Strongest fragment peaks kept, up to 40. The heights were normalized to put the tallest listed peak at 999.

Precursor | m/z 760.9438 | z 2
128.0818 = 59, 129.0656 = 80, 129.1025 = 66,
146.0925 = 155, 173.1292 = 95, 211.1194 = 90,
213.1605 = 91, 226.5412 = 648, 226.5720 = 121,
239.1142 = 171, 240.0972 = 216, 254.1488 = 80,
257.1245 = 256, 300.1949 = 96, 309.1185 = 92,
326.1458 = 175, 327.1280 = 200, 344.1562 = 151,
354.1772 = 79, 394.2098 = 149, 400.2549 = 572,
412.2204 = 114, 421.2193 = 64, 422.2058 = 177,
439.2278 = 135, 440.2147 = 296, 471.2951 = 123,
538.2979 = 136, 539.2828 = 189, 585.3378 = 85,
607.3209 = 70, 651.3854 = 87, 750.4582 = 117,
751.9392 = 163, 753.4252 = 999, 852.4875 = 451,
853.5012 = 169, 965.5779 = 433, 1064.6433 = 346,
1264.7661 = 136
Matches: {"QQSIVIVPANAPGVK": 0.99}
Elemental formula: C68H117N19O20
Calculated monoisotopic mass: 1519.8722 Da
Intensity explained: 73%
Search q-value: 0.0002
Neutral mass: 1519.873 Da
Order not shown by the fragments: P8-A9, P12-K15
Identified fragments: 400.25 y4 | 471.30 y5 | 585.34 y6 | 753.43 y8 | 852.49 y9 | 965.58 y10 | 1064.64 y11 | 1264.77 y13 | 257.12 b2 | 344.16 b3 | 129.10 y1-H2O | 239.11 b2-H2O | 240.10 b2-NH3 | 326.15 b3-H2O | 327.13 b3-NH3 | 439.23 b4-H2O | 440.21 b4-NH3 | 538.30 b5-H2O | 539.28 b5-NH3 | 651.39 b6-H2O | 750.46 b7-H2O | 751.94 precursor-H2O++ | 213.16 internal IV | 254.15 internal PGV | 354.18 internal PANA

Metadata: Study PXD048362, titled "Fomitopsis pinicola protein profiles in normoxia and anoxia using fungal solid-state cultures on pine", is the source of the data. Origin (species): Fomitopsis pinicola. The digestion used trypsin. Measured on Orbitrap Exploris 480.